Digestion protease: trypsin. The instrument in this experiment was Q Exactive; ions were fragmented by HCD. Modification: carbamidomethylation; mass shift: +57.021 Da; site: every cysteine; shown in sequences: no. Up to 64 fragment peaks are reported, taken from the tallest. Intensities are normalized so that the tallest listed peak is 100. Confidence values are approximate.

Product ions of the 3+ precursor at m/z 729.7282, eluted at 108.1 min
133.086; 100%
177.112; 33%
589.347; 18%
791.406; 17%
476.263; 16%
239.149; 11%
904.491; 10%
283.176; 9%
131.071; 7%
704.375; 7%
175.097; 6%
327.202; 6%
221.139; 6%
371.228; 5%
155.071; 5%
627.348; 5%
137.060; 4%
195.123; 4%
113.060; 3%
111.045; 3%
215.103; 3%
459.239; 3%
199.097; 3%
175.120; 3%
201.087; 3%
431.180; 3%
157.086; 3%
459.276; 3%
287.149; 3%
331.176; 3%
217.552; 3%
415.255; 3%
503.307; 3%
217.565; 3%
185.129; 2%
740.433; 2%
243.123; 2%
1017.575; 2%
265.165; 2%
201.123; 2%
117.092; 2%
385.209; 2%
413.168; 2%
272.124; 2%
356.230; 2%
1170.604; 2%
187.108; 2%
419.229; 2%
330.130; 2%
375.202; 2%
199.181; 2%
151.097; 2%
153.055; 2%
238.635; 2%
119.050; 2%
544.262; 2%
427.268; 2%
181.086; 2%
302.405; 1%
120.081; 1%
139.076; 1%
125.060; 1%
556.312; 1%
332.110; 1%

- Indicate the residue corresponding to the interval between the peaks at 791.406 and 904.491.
  The gap comes to 113.085. The residue that fits is leucine or isoleucine (L/I), residue mass 113.084.

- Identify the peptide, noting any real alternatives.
  * VDDTIK[+114.0429]IAEALLSDLPGFR (prob. 99%)

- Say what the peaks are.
  120.081: imm. F
175.120: y1+
187.108: a2+
215.103: b2+
238.635: y4++
272.124: internal AEA
330.130: b3+
332.110: internal DDT
385.209: internal IAEA
413.168: b4-H2O+
427.268: internal K[+114.0429]IA
431.180: b4+
459.239: y4-NH3+
476.263: y4+
544.262: b5+
556.312: internal K[+114.0429]IAE
589.347: y5+
704.375: y6+
791.406: y7+
904.491: y8+
1017.575: y9+
1170.604: b10+

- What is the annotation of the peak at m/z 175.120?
  Peak at m/z 175.120, assigned y1+: the last residue (R), charge 1+.

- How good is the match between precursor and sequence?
  The error is +2.0 ppm, given a calculated m/z of 729.7267.

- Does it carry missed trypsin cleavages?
  Missed sites: 0.